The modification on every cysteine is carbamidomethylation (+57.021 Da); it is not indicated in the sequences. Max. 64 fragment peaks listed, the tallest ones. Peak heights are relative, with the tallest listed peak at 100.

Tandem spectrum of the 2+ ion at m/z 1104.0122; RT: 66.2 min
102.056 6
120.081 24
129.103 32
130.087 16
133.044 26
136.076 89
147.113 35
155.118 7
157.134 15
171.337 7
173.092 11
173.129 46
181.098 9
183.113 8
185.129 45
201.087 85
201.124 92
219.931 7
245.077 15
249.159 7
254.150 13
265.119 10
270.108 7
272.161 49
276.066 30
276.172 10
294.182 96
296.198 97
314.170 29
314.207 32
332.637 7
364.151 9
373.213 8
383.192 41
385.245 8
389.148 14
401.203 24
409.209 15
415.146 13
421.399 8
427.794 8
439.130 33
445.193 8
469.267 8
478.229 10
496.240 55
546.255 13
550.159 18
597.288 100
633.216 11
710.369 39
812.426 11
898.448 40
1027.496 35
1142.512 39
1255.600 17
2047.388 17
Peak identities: {"102.056": "imm E", "120.081": "imm F", "129.103": "y1-H2O", "130.087": "y1-NH3", "133.044": "imm C(cam)", "136.076": "imm Y", "147.113": "y1", "157.134": "internal-IA-CO", "173.092": "internal-AE-CO", "173.129": "a2", "183.113": "b2-H2O", "185.129": "internal-IA", "201.087": "internal-AE", "201.124": "b2", "245.077": "internal-DE", "254.150": "internal-SIA-H2O", "272.161": "internal-SIA", "276.066": "internal-CD", "276.172": "y2-H2O", "294.182": "y2", "296.198": "b3-H2O", "314.170": "internal-IAE", "314.207": "b3", "364.151": "internal-AEY", "385.245": "b4", "389.148": "internal-CDL", "401.203": "internal-SIAE", "409.209": "y3", "439.130": "internal-YCD", "445.193": "internal-LDES", "478.229": "y4-H2O", "496.240": "y4", "597.288": "y5", "710.369": "y6", "898.448": "y8", "1027.496": "y9", "1142.512": "y10", "1255.600": "y11"}
ID: LSIAEYCDLDESTLTSDFK (prob. 99%)
Explained intensity: 86% | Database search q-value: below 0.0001 | Protein match: HD domain-containing protein (HMPREF9195_01765, A0AA87NPN7) | Location: 296-314 | Observed mass: 2206.010 Da | Residues whose order the peaks leave open: L1-S2, E5-D8, S12-T13

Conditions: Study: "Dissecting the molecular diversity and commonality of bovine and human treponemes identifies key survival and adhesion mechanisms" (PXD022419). Conditions of this sample: material: cell pellet. The sample was digested using trypsin. Spectra were acquired on Q Exactive.